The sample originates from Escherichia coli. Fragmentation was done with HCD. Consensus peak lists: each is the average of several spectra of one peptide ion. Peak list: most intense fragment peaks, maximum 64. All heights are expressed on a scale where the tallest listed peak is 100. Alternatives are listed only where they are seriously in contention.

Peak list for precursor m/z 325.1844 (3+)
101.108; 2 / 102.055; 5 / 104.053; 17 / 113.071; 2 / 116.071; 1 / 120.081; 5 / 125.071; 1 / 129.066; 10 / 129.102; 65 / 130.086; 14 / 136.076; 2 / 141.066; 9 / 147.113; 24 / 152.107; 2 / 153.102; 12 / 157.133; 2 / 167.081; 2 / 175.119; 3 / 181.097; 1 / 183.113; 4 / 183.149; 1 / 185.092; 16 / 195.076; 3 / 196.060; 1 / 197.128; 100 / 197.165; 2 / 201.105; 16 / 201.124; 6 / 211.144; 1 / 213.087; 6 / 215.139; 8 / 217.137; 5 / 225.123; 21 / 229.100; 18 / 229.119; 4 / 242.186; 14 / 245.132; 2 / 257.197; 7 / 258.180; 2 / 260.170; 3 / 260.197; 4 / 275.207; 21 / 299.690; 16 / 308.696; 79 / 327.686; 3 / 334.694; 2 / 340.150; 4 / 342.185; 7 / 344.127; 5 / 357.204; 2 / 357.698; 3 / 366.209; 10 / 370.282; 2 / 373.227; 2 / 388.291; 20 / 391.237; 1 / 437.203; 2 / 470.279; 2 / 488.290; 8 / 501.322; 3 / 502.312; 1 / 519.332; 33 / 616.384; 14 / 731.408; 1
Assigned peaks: 101.108 (imm(K)), 102.055 (a1), 104.053 (imm(M)), 129.102 (y1-H2O), 130.086 (y1-NH3), 147.113 (y1), 185.092 (int. DP-CO), 201.105 (int. PM-CO), 201.124 (int. LD-CO), 213.087 (int. DP), 215.139 (a2), 217.137 (int. MI-CO), 225.123 (b2-H2O), 229.100 (int. PM), 229.119 (int. LD), 242.186 (int. IK), 245.132 (int. MI), 257.197 (y2-H2O), 258.180 (y2-NH3), 260.170 (y4++), 275.207 (y2), 308.696 (y5++), 340.150 (b3-H2O), 342.185 (int. PMI), 344.127 (int. DPM), 357.204 (y6-H2O++), 357.698 (y6-NH3++), 366.209 (y6++), 370.282 (y3-H2O), 373.227 (int. MIK), 388.291 (y3), 437.203 (b4-H2O), 470.279 (int. PMIK), 501.322 (y4-H2O), 519.332 (y4), 616.384 (y5), 731.408 (y6)
Assignment: ELDPMIKK
Estimated probability: 99%
Intensity explained: 70%
Cleavages seen: 6 of 7
Organism: Escherichia coli